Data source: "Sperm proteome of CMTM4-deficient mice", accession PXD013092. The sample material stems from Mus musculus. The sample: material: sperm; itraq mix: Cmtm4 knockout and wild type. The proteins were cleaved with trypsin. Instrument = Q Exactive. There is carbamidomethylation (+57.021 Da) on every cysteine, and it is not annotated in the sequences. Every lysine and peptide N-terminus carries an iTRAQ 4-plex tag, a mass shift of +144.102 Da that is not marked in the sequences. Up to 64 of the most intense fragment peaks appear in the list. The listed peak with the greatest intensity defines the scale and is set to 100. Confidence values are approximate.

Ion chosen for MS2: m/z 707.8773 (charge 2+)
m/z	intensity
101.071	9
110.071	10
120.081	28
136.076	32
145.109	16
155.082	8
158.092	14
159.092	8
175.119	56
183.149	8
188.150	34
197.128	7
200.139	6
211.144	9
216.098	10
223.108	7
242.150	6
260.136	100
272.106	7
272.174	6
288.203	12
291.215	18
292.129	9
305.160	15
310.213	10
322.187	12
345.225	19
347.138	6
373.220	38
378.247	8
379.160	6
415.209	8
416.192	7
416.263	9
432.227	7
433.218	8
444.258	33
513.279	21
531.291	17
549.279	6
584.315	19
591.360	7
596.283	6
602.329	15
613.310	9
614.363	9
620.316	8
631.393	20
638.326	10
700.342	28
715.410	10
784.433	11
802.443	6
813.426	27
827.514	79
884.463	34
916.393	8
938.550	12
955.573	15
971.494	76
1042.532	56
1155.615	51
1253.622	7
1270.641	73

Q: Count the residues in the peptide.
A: The peptide has 11 residues.

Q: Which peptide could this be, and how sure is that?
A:
1) DLASALSYQFR (99%)

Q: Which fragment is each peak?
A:
101.071,imm(Q)
120.081,imm(F)
136.076,imm(Y)
145.109,whole tag
158.092,y(1)-NH3
175.119,y(1)
260.136,b(1)
292.129,internal YQ
305.160,y(2)-NH3
322.187,y(2)
345.225,a(2)
373.220,b(2)
379.160,internal SYQ
416.263,a(3)
433.218,y(3)-NH3
444.258,b(3)
513.279,b(4)-H2O
531.291,b(4)
584.315,b(5)-H2O
596.283,y(4)-NH3
602.329,b(5)
613.310,y(4)
700.342,y(5)
715.410,b(6)
784.433,b(7)-H2O
802.443,b(7)
813.426,y(6)
884.463,y(7)
971.494,y(8)
1042.532,y(9)
1155.615,y(10)

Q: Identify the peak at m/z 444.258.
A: m/z 444.258 is b(3): the first 3 residues (DLA), charge 1+.

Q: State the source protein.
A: N-acetylneuraminate lyase (Npl, Q9DCJ9), residues 238 to 248.

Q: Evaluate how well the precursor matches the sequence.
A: Theory gives m/z 707.8760; the error is then +1.9 ppm.

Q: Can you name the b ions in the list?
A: b1, b2, b3, b4, b5, b6 and b7.